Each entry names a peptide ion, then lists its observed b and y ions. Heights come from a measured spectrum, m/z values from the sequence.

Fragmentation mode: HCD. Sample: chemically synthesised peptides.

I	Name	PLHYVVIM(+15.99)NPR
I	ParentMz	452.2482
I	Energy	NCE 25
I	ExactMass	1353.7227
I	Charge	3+
# m/z	intensidad	asignación
175.119	0.04	y1
256.137	0.08	b4(2+)
267.129	0.06	y4(2+)
272.172	0.16	y2
305.671	0.36	b5(2+)
323.671	0.30	y5(2+)
348.203	0.17	b3
355.205	0.26	b6(2+)
373.205	0.09	y6(2+)
386.215	0.41	y3
411.747	0.05	b7(2+)
485.265	0.04	b8(2+)
511.266	0.41	b4
533.250	1.00	y4
542.286	0.01	b9(2+)
572.800	0.04	y9(2+)
610.335	0.73	b5
629.342	0.04	y10(2+)
646.334	0.77	y5
709.403	0.75	b6
745.403	0.38	y6
822.487	0.10	b7
844.471	0.02	y7
END

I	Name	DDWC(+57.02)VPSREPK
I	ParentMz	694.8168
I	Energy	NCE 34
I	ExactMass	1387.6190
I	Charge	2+
# m/z	intensidad	asignación
147.113	0.13	y1
231.061	0.05	b2
244.166	0.18	y2
357.201	0.02	y6(2+)
417.140	0.17	b3
486.750	0.03	y8(2+)
529.309	0.03	y4
577.171	0.08	b4
579.790	0.12	y9(2+)
616.341	0.04	y5
637.303	0.04	y10(2+)
713.394	1.00	y6
812.462	0.23	y7
972.493	0.23	y8
1145.468	0.06	b9
END

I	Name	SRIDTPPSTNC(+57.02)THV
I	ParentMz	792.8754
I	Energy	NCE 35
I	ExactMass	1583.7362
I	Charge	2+
# m/z	intensidad	asignación
255.145	0.79	y2
356.193	0.15	y3
472.251	1.00	b4
573.299	0.53	b5
630.266	0.10	y5
670.352	0.11	b6
854.437	0.12	b8
915.399	0.11	y8
955.484	0.13	b9
1012.452	0.21	y9
1069.527	0.18	b10
1229.558	0.11	b11
1330.606	0.16	b12
END

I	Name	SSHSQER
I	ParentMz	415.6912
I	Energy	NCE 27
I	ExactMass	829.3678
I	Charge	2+
# m/z	intensidad	asignación
175.071	0.06	b2
175.119	0.11	y1
304.162	0.02	y2
312.130	0.09	b3
328.659	1.00	y5(2+)
372.175	0.23	y6(2+)
399.162	0.02	b4
432.220	0.11	y3
519.252	0.60	y4
656.311	0.19	y5
END